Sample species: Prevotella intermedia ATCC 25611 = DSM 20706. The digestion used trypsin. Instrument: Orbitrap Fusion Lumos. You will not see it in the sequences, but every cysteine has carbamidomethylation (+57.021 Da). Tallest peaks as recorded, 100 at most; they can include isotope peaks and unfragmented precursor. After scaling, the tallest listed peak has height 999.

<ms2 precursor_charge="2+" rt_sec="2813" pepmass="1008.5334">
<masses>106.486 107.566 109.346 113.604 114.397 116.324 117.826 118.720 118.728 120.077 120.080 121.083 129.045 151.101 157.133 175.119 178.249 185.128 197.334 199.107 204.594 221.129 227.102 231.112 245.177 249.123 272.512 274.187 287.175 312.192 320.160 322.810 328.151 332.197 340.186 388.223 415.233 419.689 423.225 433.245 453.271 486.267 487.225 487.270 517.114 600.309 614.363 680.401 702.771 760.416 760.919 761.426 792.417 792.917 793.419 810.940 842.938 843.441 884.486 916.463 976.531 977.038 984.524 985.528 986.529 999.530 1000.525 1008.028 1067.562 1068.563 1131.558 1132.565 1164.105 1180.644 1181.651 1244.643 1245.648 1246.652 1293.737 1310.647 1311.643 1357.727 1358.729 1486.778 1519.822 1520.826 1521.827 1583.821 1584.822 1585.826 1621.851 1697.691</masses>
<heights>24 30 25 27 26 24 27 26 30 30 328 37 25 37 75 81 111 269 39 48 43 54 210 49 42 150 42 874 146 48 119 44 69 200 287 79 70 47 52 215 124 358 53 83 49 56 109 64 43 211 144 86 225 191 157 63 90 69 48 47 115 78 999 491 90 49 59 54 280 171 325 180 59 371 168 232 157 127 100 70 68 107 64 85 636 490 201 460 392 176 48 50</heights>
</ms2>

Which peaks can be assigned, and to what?
120.080: F immonium | 121.083: F immonium iso1 | 157.133: a2 | 175.119: y1 | 185.128: b2 | 199.107: internal TP | 221.129: internal FT-CO | 227.102: internal PE | 231.112: internal FT-H2O | 249.123: internal FT | 274.187: y2 | 320.160: internal AFT | 328.151: internal TPE | 332.197: b3 | 340.186: internal PEI | 415.233: b4-H2O | 433.245: b4 | 453.271: internal PEII | 486.267: y4 | 487.270: y4 iso1 | 600.309: internal PEIIM[+15.9949] | 614.363: y5 | 760.416: y13-CH4SO++ | 760.919: y13-CH4SO++ iso1 | 761.426: y13-CH4SO++ iso2 | 792.417: y13++ | 792.917: y13++ iso1 | 793.419: y13++ iso2 | 810.940: y14-CH4SO++ | 842.938: y14++ | 843.441: y14++ iso1 | 976.531: parent-CH4SO++ | 977.038: parent-CH4SO++ iso1 | 984.524: y8 | 985.528: y8 iso1 | 986.529: y8 iso2 | 999.530: parent-H2O++ | 1067.562: y9-CH4SO | 1068.563: y9-CH4SO iso1 | 1131.558: y9 | 1132.565: y9 iso1 | 1180.644: y10-CH4SO | 1181.651: y10-CH4SO iso1 | 1244.643: y10 | 1245.648: y10 iso1 | 1246.652: y10 iso2 | 1293.737: y11-CH4SO | 1357.727: y11 | 1358.729: y11 iso1 | 1486.778: y12 | 1519.822: y13-CH4SO | 1520.826: y13-CH4SO iso1 | 1521.827: y13-CH4SO iso2 | 1583.821: y13 | 1584.822: y13 iso1 | 1585.826: y13 iso2

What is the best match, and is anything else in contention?
LAFTPEIIM[+15.9949]PSWKPDVR
Confidence in the match: high, 99%

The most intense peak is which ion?
The ion observed at m/z 984.524 is y8. It represents the last 8 residues (PSWKPDVR), charge 1+.

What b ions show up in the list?
b2, b3 and b4.